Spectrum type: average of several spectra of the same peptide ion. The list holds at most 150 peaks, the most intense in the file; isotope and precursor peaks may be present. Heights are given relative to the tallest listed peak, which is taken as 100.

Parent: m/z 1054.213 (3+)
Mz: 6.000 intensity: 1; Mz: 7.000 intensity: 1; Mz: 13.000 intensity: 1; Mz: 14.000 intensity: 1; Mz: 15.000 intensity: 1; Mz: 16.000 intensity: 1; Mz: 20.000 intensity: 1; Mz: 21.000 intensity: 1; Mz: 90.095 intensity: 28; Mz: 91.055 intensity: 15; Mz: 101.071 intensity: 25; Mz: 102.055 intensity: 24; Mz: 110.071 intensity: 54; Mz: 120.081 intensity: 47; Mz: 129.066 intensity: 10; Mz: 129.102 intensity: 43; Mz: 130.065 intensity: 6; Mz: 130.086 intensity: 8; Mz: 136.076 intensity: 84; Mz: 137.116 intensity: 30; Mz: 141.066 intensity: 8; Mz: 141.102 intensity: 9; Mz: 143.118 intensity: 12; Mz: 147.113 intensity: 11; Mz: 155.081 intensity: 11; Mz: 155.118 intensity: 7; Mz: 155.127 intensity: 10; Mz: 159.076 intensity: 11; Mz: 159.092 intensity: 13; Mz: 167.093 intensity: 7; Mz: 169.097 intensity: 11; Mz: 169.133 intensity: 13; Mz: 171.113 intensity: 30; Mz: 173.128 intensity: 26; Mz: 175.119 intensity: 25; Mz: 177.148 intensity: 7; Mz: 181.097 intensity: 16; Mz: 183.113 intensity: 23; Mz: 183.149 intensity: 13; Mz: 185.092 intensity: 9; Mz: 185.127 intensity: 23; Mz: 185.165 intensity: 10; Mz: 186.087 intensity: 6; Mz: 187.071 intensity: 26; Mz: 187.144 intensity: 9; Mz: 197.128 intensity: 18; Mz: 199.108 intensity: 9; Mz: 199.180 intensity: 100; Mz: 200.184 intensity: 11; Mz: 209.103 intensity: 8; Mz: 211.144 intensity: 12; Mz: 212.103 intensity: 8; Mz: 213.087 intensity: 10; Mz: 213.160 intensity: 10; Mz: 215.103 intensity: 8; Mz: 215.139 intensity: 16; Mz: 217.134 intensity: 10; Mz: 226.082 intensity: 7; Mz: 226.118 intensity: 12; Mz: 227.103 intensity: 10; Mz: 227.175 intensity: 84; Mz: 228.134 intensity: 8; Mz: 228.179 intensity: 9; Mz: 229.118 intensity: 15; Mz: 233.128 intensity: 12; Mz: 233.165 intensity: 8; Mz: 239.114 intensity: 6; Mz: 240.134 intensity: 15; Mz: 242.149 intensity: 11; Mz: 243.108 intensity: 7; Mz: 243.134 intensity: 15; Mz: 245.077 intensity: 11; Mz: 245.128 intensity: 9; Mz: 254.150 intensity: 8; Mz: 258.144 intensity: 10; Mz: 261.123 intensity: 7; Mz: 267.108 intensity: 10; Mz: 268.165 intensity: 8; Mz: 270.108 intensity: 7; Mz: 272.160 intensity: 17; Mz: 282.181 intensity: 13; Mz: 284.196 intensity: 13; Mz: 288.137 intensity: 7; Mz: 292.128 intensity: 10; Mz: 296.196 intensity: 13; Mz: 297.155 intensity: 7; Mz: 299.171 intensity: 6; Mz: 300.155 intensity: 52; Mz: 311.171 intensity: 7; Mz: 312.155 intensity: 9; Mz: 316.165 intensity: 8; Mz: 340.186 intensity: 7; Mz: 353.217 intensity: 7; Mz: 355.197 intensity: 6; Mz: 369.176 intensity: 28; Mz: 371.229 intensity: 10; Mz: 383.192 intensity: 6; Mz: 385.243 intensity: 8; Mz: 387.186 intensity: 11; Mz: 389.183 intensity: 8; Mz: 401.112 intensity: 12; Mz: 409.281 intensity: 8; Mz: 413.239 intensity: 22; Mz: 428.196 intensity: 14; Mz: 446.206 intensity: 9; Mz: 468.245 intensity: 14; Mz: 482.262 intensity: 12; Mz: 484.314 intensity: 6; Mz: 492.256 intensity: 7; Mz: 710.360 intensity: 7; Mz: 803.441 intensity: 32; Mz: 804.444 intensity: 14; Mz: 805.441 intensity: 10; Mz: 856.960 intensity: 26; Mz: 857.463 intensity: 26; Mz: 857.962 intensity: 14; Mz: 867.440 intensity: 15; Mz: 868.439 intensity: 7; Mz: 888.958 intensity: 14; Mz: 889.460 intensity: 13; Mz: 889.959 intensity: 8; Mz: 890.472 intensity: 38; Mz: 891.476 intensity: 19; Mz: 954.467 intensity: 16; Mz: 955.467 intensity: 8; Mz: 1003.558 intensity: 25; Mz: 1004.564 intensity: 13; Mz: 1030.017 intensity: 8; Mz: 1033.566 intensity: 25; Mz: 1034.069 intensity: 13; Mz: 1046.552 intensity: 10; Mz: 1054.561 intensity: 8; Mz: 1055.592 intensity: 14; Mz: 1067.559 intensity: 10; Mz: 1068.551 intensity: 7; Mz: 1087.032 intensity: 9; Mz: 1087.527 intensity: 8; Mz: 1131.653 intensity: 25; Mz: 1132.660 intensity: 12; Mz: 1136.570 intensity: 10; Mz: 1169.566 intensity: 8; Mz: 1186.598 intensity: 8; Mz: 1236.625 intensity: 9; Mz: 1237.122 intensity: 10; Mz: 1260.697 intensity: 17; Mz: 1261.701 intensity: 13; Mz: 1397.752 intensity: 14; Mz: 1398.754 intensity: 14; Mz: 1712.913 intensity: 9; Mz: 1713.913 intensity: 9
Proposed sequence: ILIGEVTVVDESEPFAHEKLSPTLAM[Oxidation]YR
Confidence: uncertain, 60%
Other contenders: anything else, uncertain, 40%
Annotation:
199.180 a2
136.076 Imm-Y
227.175 b2
110.071 Imm-H
300.155 int. IGE
120.081 Imm-F
890.472 y8-CH4SO
803.441 y7-CH4SO
856.960 y15-CH4SO^2
857.463 y15-CH4SO^2 M+1
175.119 y1
1003.558 y9-CH4SO
1131.653 y10-CH4SO
102.055 Imm-E
413.239 int. LIGE
891.476 y8-CH4SO M+1
1260.697 y11-CH4SO
954.467 y8
867.440 y7
857.962 y15-CH4SO^2 M+2
804.444 y7-CH4SO M+1
1398.754 y12-CH4SO M+1
1397.752 y12-CH4SO
888.958 y15^2
1004.564 y9-CH4SO M+1
284.196 int. LIG
1261.701 y11-CH4SO M+1
889.460 y15^2 M+1
1132.660 y10-CH4SO M+1
200.184 a2 M+1
387.186 int. GEVT
371.229 int. EKL
1067.559 y9
805.441 y7-CH4SO M+2
1713.913 y15-CH4SO M+1
1712.913 y15-CH4SO
228.179 b2 M+1
316.165 int. PFA
955.467 y8 M+1
889.959 y15^2 M+2
868.439 y7 M+1
710.360 int. PFAHEK
492.256 y4-CH4SO
353.217 int. EKL-H2O
1068.551 y9 M+1

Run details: Biological source: Escherichia coli. The technique used to fragment the peptides was HCD.